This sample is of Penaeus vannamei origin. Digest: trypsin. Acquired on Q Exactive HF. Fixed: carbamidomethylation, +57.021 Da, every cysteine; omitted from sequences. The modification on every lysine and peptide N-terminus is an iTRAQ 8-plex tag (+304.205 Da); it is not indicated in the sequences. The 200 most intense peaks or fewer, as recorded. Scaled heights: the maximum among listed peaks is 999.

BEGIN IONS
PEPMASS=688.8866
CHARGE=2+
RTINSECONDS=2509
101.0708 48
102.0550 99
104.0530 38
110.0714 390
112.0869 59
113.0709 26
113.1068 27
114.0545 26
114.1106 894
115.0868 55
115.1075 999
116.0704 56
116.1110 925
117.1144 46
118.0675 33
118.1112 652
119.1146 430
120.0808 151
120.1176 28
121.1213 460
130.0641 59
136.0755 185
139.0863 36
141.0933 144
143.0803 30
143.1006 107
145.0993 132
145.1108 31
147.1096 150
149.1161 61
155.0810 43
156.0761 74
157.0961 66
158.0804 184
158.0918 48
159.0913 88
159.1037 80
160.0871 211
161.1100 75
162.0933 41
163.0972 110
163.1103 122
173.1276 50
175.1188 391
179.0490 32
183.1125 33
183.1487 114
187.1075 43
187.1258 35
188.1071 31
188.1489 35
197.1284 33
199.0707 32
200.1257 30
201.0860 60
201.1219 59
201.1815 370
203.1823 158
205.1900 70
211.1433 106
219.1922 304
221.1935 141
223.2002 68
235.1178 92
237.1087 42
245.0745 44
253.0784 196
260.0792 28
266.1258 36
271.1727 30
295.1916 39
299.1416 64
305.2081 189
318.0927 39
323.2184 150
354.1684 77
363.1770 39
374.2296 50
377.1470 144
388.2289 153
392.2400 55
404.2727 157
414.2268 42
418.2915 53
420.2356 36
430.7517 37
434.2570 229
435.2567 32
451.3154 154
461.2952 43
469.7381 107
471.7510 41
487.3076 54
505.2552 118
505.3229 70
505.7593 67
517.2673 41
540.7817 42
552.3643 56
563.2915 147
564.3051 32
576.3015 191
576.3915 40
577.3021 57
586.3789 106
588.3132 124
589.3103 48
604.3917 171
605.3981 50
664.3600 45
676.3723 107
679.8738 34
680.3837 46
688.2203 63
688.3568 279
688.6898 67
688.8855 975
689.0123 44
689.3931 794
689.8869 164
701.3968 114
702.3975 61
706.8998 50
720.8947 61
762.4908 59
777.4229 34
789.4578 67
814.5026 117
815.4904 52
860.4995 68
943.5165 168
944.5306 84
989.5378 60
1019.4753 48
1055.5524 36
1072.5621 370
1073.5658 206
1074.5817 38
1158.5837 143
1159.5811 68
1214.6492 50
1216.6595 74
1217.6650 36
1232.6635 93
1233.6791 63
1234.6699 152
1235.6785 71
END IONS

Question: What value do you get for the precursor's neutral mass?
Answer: Take the m/z, subtract 1.00728, multiply what remains by 2, and you get 1375.759 Da.

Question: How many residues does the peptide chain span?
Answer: Length: 10 residues.

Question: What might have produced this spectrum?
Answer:
1. EEILAEAAAR, confident, 99%

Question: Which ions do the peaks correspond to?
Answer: E immonium = 102.0550, R-NH3 immonium = 112.0869, tag reporter = 113.1068, tag reporter = 114.1106, tag reporter = 115.1075, tag reporter = 116.1110, tag reporter = 117.1144, tag reporter = 118.1112, tag reporter = 119.1146, tag reporter = 120.1176, tag reporter = 121.1213, y(1)-NH3 = 158.0918, y(1) = 175.1188, y(4) = 388.2289, b(1) = 434.2570, b(1)+i = 435.2567, y(5) = 517.2673, b(2) = 563.2915, y(6) = 588.3132, b(3) = 676.3723, parent-H2O^2 = 679.8738, parent-NH3^2 = 680.3837, parent^2 = 688.8855, parent^2+i = 689.3931, y(7) = 701.3968, y(7)+i = 702.3975, b(4) = 789.4578, b(5) = 860.4995, y(9) = 943.5165, b(6) = 989.5378

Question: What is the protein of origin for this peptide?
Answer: VWFA domain-containing protein (C7M84_012799, A0A3R7M189), residues 992 to 1001.

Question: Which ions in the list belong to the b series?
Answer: b1, b2, b3, b4, b5 and b6.

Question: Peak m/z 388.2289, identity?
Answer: The identity of the m/z 388.2289 peak is y(4): the last 4 residues (AAAR), charge 1+.

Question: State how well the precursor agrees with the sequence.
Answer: Theoretical m/z = 688.8880, thus error = -2.0 ppm.